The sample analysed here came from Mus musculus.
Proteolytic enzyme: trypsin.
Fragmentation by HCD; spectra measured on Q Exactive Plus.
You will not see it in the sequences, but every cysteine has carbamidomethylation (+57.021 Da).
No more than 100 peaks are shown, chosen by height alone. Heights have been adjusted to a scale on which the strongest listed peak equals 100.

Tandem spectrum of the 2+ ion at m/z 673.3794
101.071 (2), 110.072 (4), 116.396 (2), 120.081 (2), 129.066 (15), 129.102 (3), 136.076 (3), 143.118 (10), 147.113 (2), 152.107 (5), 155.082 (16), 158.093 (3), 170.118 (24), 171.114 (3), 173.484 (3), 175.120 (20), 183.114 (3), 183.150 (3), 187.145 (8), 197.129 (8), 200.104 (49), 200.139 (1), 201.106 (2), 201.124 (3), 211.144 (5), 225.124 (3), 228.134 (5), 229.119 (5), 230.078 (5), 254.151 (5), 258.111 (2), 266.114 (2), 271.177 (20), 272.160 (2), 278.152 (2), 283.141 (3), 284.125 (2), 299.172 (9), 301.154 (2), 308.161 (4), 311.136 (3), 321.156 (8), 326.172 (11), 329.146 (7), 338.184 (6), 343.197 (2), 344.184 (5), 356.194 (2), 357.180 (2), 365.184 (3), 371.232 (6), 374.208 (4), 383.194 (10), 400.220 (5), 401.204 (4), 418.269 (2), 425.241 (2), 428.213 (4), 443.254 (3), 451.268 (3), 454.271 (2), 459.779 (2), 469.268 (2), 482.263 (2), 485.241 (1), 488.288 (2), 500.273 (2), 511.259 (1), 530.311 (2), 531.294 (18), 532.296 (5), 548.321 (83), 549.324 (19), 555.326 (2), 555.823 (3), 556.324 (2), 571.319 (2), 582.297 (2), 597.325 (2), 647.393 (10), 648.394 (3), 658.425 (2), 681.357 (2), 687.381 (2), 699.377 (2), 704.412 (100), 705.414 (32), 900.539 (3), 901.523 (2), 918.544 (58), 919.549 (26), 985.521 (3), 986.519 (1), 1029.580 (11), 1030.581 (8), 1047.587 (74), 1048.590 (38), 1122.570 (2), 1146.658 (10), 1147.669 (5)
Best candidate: AGAVEK(hib)GVPLYR
ID confidence: good, 90%
Elemental formula: C61H100N16O18
Monoisotopic mass: 1344.7402 Da
Explained intensity: 84%
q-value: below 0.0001
Order not shown by the fragments: A1-G2
Assignments:
a2	101.071
b2	129.066
Imm-Y	136.076
int. AV-CO	143.118
y1-NH3	158.093
int. AV	171.114
y1	175.120
int. PL-CO	183.150
int. VP	197.129
b3	200.104
b3 iso1	201.106
int. VE-CO	201.124
int. PL	211.144
int. GAV	228.134
int. VE	229.119
int. GVP	254.151
a4	271.177
int. K(hib)G	272.160
b4	299.172
y2-NH3	321.156
int. EK(hib)-H2O	326.172
y2	338.184
int. EK(hib)	344.184
int. GAVE	357.180
int. K(hib)GV	371.232
int. PLY	374.208
int. EK(hib)G-H2O	383.194
a5	400.220
int. EK(hib)G	401.204
int. VEK(hib)-H2O	425.241
b5	428.213
int. VEK(hib)	443.254
y3	451.268
y7++	459.779
int. VEK(hib)G	500.273
y4-H2O	530.311
y4-NH3	531.294
y4-NH3 iso1	532.296
y4	548.321
y4 iso1	549.324
y5	647.393
y5 iso1	648.394
b7-H2O	681.357
y6-NH3	687.381
b7	699.377
y6	704.412
y6 iso1	705.414
y7-NH3	901.523
y7	918.544
y7 iso1	919.549
y8-H2O	1029.580
y8-H2O iso1	1030.581
y8	1047.587
y8 iso1	1048.590
y9	1146.658
y9 iso1	1147.669